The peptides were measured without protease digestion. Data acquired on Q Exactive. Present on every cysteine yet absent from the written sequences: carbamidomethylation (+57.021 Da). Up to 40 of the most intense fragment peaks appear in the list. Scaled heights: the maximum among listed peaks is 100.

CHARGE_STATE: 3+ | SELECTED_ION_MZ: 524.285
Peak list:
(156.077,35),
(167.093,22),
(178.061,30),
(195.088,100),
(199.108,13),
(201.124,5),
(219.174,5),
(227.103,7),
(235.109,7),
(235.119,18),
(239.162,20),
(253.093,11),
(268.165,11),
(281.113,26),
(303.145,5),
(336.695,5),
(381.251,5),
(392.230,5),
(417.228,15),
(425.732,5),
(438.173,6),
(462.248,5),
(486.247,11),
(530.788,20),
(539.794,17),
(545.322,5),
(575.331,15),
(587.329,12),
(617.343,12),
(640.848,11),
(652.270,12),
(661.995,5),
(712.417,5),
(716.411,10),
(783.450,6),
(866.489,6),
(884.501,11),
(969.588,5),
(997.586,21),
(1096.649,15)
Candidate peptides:
- GHPGIIPPHATLVFD (90%)
Modified residues: none | Elemental formula: C74H111N19O19 | Monoisotopic mass: 1569.8304 Da | Bond coverage: 6 of 14 | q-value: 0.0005 | Protein: Peptidyl-prolyl cis-trans isomerase FKBP1A (Fkbp1a, P26883) | Residues: 87-101 | Organism: Mus musculus
Peak identities:
281.11 y2 +FD
195.09 b2 +GH
462.25 b5 +PGI
575.33 b6 +I
336.70 b7++ +P
539.79 b11++
530.79 b11-H2O++
587.33 b12-H2O++
167.09 a2
268.17 internal PGI
381.25 internal PGII
617.34 internal PPHATL